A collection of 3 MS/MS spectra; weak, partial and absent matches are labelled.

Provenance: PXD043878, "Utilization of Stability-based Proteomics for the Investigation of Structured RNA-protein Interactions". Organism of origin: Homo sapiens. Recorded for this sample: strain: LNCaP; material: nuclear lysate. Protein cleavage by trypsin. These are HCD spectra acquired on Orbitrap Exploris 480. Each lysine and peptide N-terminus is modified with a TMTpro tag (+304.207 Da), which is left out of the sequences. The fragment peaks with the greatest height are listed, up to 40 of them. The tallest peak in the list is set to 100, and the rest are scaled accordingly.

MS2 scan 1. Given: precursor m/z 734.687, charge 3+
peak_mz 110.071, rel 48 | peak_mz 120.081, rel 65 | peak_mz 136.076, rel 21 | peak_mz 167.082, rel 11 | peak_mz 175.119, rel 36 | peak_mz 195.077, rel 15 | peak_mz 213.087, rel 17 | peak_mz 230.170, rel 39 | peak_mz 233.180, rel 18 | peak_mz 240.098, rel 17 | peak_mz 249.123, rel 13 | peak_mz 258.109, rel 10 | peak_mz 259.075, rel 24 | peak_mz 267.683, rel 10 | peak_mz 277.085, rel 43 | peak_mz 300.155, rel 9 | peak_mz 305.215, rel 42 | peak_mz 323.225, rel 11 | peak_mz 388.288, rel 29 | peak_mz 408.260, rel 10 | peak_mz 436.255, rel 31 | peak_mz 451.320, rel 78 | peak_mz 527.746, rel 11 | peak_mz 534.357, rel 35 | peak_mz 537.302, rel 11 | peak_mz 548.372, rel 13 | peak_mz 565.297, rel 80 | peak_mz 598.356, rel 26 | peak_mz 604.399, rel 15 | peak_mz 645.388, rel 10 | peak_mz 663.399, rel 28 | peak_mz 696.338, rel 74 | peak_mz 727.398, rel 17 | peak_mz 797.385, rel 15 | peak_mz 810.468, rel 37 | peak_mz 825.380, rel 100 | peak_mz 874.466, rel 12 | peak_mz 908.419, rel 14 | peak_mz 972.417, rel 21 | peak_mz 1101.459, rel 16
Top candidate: MEMEM[Oxidation]EQVFEM[Oxidation]K
ID confidence: 99%
Molecular formula: C81[13C]14H154N16[15N]4O30S4
Explained intensity: 71%
Precursor neutral mass: 2201.039 Da
Order not fixed by the main ion series: Q7-V8
Peak labels: 120.08 (immonium F); 240.10 (internal EQ-18); 258.11 (internal EQ); 259.08 (internal EM[Oxidation]-18); 277.09 (internal EM[Oxidation]); 305.22 (intact tag); 408.26 (a1); 436.26 (b1); 451.32 (y1); 534.36 (y2-64); 537.30 (a2); 565.30 (b2); 598.36 (y2); 663.40 (y3-64); 696.34 (b3); 727.40 (y3); 797.39 (a4); 810.47 (y4-64); 825.38 (b4); 874.47 (y4); 908.42 (b5-64); 972.42 (b5); 1101.46 (b6)

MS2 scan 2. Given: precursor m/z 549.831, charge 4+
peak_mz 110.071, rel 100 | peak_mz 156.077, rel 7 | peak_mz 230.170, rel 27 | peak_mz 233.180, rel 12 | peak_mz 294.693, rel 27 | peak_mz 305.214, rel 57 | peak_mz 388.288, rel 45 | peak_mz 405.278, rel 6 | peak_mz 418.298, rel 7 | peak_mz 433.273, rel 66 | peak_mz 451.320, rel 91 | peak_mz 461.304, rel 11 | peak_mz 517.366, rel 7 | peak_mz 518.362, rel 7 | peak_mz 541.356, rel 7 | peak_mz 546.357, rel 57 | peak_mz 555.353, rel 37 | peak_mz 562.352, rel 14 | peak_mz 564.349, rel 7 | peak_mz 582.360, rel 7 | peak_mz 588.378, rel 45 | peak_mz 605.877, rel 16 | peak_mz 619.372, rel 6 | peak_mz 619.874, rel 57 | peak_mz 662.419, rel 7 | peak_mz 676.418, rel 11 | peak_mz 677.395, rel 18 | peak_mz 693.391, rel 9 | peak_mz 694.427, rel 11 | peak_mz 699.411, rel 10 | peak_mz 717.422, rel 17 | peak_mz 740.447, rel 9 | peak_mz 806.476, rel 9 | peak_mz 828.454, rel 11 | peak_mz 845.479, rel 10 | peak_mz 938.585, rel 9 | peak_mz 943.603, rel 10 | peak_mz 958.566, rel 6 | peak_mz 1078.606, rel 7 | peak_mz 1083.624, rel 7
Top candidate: QIMKEIQEHK
ID confidence: 99%
Molecular formula: C79[13C]21H169N19[15N]6O26S
Explained intensity: 77%
Precursor neutral mass: 2195.295 Da
Order not fixed by the main ion series: none
Peak labels: 110.07 (immonium H); 294.69 (y2^2+); 305.21 (intact tag); 405.28 (a1); 433.27 (b1); 451.32 (y1); 518.36 (a2); 546.36 (b2); 555.35 (b4^2+); 562.35 (internal KE); 564.35 (internal MK); 588.38 (y2); 619.87 (b5^2+); 676.42 (b6^2+); 677.40 (b3); 693.39 (internal MKE); 699.41 (y3-18); 717.42 (y3); 740.45 (b7^2+); 806.48 (internal IMKE); 828.45 (y4-17); 845.48 (y4); 958.57 (y5)

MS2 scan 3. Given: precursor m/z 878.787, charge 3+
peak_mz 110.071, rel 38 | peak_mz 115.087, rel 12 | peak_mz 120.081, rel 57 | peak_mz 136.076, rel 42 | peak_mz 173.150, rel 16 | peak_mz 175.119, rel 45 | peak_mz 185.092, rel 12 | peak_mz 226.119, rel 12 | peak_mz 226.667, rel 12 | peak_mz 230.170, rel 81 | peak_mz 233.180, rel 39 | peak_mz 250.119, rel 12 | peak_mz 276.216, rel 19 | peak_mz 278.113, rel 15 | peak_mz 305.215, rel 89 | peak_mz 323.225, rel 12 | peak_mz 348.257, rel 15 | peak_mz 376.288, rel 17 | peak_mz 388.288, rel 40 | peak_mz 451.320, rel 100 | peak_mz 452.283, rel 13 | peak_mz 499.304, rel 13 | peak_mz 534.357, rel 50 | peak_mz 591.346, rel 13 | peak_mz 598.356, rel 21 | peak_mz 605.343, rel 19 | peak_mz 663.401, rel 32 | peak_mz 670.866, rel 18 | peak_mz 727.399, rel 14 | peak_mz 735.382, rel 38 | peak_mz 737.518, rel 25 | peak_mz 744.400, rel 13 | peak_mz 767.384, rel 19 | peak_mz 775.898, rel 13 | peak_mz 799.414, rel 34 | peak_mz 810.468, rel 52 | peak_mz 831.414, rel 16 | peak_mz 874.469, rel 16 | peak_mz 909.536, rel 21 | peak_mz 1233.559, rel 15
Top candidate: KMEMEM[Oxidation]EQVFEM[Oxidation]K
ID confidence: 50%
Alternatives: KMEM[Oxidation]EMEQVFEM[Oxidation]K (prob. 45%)
The fragments leave the site open.
Precursor neutral mass: 2633.339 Da
Peak labels, taking the likeliest candidate: 120.08 (immonium F); 305.22 (intact tag); 451.32 (y1); 499.30 (b3^2+); 534.36 (y2-64); 598.36 (y2); 663.40 (y3-64); 727.40 (y3); 737.52 (b1); 767.38 (b7^2+); 810.47 (y4-64); 831.41 (b8^2+); 874.47 (y4); 909.54 (y5-64)